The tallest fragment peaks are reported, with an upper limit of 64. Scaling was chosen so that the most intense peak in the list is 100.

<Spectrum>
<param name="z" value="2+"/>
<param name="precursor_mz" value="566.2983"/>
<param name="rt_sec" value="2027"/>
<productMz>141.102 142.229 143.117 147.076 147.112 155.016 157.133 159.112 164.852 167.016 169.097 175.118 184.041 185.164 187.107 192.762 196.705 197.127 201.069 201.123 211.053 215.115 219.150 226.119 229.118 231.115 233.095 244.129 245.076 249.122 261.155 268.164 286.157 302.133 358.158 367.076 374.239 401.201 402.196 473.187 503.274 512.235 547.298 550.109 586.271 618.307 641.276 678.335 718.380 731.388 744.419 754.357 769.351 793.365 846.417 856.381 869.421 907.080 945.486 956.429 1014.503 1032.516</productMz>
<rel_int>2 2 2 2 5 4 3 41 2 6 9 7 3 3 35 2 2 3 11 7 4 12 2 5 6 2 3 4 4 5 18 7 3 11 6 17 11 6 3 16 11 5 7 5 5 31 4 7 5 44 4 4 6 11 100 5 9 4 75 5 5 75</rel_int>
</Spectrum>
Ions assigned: y1 (147.112) | y2 (261.155) | y3 (374.239) | y5 (618.307) | y6 (731.388) | y7 (846.417) | y8 (945.486) | y9 (1032.516) | b2 (187.107) | b4 (401.201) | y2-NH3 (244.129) | y9-H2O (1014.503) | b2-H2O (169.097) | b3-H2O (268.164) | a2 (159.112) | internal DL-CO (201.123) | internal DL (229.118) | internal DE (245.076) | internal SVD (302.133) | internal LDE (358.158) | internal DLDE (473.187)
Rank 1: VSVDLDELNK
Posterior probability: 99%
Elemental formula: C48H82N12O19
Calculated mass: 1130.5819 Da
Error: +0.1 ppm
Intensity explained: 71%
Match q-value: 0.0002

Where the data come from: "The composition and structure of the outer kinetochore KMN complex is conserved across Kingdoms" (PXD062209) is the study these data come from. The sample under study is from Arabidopsis thaliana. Proteolysis was carried out with trypsin. Run on Q Exactive.